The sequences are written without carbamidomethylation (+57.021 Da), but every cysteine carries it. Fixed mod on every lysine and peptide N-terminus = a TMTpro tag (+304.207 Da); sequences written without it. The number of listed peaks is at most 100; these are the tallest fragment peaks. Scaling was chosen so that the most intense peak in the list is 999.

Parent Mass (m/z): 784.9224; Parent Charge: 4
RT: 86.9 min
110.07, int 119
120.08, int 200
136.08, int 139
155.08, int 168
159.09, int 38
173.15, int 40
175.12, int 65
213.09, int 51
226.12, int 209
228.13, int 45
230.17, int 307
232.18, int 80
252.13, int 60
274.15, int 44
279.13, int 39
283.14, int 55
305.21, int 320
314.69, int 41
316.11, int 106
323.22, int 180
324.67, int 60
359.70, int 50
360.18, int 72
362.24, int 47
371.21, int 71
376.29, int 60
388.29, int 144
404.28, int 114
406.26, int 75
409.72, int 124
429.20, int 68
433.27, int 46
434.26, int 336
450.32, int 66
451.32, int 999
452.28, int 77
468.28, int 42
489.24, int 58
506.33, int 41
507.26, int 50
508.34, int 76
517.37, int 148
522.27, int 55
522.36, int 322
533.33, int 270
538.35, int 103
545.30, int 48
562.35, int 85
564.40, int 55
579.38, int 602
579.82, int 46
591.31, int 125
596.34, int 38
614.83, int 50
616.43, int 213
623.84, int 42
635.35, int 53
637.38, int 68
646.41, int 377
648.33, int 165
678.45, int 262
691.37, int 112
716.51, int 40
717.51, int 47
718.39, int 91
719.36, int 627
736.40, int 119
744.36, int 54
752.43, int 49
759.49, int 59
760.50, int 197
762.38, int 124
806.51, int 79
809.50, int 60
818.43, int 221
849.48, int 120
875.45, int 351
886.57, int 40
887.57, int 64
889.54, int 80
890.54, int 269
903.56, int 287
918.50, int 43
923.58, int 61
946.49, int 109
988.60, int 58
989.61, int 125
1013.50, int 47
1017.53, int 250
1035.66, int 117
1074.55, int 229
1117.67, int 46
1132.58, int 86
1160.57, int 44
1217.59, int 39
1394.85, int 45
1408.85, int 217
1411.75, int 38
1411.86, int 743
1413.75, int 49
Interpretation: GNDGAVGAAGPPGPTGPTGPPGFPGAVGAK, probability 0.99
Formula: C127[13C]14H220N34[15N]4O42 | Mass error: +0.2 ppm | Backbone bonds with an ion: 15 of 29 | Source protein: Collagen alpha-1(I) chain (Col1a1, P11087) | Residues: 312-341 | Species: Mus musculus
Matched peaks: 451.32 (y1+), 522.36 (y2+), 579.38 (y3+), 678.45 (y4+), 806.51 (y6+), 903.56 (y7+), 452.28 (y7++), 362.24 (b1+), 591.31 (b3+), 648.33 (b4+), 719.36 (b5+), 818.43 (b6+), 875.45 (b7+), 946.49 (b8+), 1017.53 (b9+), 1074.55 (b10+), 562.35 (y3-NH3+), 691.37 (a5+), 918.50 (a8+), 226.12 (internal AGP), 228.13 (internal GAV), 252.13 (internal GPP), 507.26 (internal PPGPTG), 120.08 (immonium F), 305.21 (whole tag)

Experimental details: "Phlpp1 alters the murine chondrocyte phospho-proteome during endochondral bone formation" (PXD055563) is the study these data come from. Sample origin: Mus musculus. Recorded for this sample: material: chondrocytes; extract: total protein (unenriched); fraction: 05. The enzyme used for digestion was trypsin. Spectra were acquired on Orbitrap Fusion Lumos.